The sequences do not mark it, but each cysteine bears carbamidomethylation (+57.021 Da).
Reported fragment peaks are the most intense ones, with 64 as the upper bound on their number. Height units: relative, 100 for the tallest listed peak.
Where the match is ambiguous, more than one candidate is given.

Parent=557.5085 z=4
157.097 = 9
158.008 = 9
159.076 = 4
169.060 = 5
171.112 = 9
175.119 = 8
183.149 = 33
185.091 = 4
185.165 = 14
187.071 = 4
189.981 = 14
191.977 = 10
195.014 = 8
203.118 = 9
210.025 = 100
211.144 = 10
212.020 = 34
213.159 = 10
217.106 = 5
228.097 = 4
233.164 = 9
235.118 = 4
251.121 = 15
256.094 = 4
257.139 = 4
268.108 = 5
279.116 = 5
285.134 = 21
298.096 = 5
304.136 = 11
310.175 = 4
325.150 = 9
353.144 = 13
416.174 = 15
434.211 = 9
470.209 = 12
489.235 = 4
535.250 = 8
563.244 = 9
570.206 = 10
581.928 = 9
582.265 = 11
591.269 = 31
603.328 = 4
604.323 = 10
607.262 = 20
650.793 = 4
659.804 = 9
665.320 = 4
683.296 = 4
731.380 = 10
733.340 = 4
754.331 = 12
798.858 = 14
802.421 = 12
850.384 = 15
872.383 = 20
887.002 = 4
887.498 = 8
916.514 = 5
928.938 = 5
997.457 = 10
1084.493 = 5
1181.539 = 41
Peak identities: 310.175 y2 +YK, 470.209 y3 +C, 607.262 y4 +H, 304.136 y4 2+, 850.384 y7 +GSV, 997.457 y8 +F, 1084.493 y9 +S, 1181.539 y10 +P, 591.269 y10 2+, 659.804 y11 2+ +H, 733.340 y12 2+ +F, 489.235 y12 3+, 798.858 y13 2+ +M, 872.383 y14 2+ +F, 581.928 y14 3+, 928.938 y15 2+ +L, 187.071 b2 +EG, 582.265 y10-H2O 2+, 650.793 y11-H2O 2+, 169.060 b2-H2O, 256.094 b3-H2O, 353.144 b4-H2O, 159.076 a2, 416.174 internal MFH, 563.244 internal FMFH
Plausible peptides:
1. EGSPLFMFHPSFGSVHCYK: almost certain, 99%
PTMs: only the fixed ones
Chemical formula: C103H143N25O27S2
Theoretical neutral mass: 2226.0027 Da
Precursor mass error: +1.0 ppm
Backbone bonds with an ion: 13 of 18
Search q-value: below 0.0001
Protein match: Pyoverdine synthetase D (pvdD, Q9I182)
Location: 2168-2186
Measured neutral mass: 2226.005 Da

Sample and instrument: The biological material was derived from Pseudomonas aeruginosa PAO1. Experimental condition: strain: PAO1; material: cell lysate; medium: iron-starvation medium. The digest was prepared with trypsin. MS/MS acquired on Q Exactive.